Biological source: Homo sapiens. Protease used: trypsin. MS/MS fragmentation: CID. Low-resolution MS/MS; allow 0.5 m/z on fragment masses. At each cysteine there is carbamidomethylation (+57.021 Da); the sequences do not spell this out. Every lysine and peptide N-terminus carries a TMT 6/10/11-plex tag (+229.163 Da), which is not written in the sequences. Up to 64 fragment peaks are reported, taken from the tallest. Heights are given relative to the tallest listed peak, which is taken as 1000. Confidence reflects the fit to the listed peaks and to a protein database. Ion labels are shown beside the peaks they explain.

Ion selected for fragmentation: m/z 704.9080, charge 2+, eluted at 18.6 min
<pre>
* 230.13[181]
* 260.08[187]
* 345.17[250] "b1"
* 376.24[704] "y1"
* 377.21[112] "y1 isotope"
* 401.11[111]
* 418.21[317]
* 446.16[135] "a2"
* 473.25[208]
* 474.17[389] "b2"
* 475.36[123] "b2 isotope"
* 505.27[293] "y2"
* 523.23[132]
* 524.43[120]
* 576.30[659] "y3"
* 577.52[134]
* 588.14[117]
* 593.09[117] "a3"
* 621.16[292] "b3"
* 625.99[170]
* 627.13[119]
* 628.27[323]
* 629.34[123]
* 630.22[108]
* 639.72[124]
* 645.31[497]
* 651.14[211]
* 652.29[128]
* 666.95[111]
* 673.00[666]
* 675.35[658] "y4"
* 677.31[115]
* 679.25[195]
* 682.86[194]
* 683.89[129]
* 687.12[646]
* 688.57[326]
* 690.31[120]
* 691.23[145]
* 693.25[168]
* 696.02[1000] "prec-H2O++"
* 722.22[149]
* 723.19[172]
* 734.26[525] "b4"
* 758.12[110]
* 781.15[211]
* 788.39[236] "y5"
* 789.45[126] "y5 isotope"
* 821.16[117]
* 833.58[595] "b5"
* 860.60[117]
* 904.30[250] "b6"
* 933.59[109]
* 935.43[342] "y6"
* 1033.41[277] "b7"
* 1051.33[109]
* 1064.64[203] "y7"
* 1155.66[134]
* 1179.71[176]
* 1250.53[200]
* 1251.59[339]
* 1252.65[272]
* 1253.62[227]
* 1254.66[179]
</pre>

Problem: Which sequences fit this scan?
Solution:
1. DEFLVAEK [confident]

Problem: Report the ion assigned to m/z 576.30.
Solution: For m/z 576.30, the assignment is y3: the last 3 residues (AEK), charge 1+.

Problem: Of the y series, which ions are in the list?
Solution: y1, y2, y3, y4, y5, y6 and y7.